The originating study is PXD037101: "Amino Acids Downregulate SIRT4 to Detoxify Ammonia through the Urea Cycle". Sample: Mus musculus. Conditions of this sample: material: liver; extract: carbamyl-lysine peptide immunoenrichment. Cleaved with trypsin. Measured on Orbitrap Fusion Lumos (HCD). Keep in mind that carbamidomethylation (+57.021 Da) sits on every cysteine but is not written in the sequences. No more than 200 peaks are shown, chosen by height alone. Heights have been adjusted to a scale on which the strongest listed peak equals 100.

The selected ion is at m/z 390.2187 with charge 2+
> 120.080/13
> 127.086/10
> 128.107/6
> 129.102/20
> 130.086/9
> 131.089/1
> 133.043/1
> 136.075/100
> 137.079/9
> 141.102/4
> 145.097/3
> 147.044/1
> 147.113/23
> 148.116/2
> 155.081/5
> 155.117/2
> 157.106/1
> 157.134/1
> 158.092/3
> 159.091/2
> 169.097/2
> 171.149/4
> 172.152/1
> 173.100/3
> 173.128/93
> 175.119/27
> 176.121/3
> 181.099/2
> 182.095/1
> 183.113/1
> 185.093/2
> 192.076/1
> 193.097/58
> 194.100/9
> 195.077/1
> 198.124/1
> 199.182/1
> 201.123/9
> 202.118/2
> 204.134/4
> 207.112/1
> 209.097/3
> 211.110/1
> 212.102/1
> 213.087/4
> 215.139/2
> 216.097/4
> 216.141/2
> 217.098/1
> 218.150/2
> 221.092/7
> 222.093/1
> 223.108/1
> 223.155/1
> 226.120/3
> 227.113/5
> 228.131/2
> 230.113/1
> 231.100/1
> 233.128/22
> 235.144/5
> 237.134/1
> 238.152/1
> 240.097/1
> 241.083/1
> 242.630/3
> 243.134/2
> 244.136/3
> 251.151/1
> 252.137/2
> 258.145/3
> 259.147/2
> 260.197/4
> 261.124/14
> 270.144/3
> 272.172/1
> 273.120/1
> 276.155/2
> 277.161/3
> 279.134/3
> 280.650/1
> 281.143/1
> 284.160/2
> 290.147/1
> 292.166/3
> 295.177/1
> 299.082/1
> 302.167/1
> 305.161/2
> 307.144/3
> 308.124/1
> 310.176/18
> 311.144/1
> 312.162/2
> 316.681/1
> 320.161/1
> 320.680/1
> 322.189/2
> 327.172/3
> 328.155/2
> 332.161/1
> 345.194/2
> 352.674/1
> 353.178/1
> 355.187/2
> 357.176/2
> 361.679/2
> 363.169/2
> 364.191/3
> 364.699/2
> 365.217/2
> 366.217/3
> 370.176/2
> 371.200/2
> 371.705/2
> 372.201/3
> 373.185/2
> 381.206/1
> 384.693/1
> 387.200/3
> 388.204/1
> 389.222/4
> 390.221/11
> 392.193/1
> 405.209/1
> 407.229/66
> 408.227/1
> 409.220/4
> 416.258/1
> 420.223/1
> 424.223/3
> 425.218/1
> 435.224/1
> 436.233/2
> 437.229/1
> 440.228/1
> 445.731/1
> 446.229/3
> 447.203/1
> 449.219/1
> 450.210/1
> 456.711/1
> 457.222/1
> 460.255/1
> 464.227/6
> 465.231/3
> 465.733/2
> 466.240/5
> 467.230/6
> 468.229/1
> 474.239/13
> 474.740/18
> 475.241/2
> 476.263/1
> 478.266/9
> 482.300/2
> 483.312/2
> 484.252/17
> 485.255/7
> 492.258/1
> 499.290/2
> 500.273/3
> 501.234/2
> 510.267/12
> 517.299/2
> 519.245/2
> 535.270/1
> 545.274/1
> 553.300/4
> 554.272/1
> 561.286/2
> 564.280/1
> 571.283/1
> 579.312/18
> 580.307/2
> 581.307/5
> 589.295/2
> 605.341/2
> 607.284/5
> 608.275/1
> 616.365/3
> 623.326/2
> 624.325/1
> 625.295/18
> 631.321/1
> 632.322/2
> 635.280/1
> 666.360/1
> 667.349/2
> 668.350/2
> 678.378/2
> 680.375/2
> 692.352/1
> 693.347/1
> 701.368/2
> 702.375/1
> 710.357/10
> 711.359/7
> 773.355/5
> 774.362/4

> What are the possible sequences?
TVTAPYK, 99%

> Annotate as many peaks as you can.
129.102 is y1-H2O; 130.086 is y1-NH3; 131.089 is y1-NH3+i; 136.075 is Y immonium; 137.079 is Y immonium+i; 141.102 is internal AP-CO; 147.113 is y1; 148.116 is y1+i; 169.097 is internal AP; 173.128 is a2; 183.113 is b2-H2O; 201.123 is b2; 233.128 is internal PY-CO; 261.124 is internal PY; 270.144 is internal TAP; 284.160 is b3-H2O; 292.166 is y2-H2O; 302.167 is b3; 310.176 is y2; 332.161 is internal APY; 390.221 is prec^2; 407.229 is y3; 460.255 is y4-H2O; 478.266 is y4; 579.312 is y5; 678.378 is y6